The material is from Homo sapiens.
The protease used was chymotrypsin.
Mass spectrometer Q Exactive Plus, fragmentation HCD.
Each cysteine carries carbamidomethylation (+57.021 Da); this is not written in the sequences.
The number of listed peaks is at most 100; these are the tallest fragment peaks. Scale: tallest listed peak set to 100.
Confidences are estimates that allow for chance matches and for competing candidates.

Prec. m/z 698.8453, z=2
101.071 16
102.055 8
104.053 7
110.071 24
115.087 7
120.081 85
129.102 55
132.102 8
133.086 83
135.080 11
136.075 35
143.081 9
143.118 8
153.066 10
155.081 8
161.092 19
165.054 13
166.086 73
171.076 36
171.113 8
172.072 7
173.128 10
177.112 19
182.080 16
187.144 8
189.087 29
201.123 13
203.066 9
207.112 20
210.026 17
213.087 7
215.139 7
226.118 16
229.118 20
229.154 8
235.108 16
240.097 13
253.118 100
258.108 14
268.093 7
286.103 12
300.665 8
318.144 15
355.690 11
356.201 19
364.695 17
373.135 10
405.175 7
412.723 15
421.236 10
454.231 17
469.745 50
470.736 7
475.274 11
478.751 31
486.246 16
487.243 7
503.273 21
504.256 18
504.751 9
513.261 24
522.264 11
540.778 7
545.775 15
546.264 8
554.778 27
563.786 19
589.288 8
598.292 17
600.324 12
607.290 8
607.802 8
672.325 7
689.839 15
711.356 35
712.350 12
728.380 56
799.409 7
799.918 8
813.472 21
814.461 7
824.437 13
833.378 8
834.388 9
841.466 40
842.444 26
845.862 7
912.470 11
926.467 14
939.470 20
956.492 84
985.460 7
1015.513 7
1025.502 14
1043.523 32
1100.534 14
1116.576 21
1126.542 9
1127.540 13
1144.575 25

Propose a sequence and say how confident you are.
QARFPQLDSTSF (very strong)

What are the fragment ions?
253.118 y2 | 120.081 immonium F | 956.492 b8 | 166.086 y1 | 728.380 b6 | 469.745 b8-H2O^2 | 841.466 b7 | 171.076 internal-ST-H2O | 711.356 b6-NH3 | 1043.523 b9 | 478.751 b8^2 | 189.087 internal-ST | 1144.575 b10 | 513.261 b9-H2O^2 | 503.273 b4 | 1116.576 a10 | 813.472 a7 | 939.470 b8-NH3 | 229.118 internal-LD | 356.201 b3 | 563.786 b10-H2O^2 | 161.092 internal-ST-CO | 364.695 b6^2 | 454.231 internal-PQLD | 101.071 a1 | 486.246 b4-NH3 | 226.118 internal-PQ | 235.108 y2-H2O | 412.723 b7-NH3^2 | 689.839 parent-H2O^2 | 824.437 b7-NH3 | 201.123 internal-LD-CO | 1127.540 b10-NH3 | 600.324 b5 | 355.690 b6-H2O^2 | 475.274 a4 | 522.264 b9^2 | 421.236 b7^2 | 203.066 internal-DS

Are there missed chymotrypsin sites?
1 missed, following L7.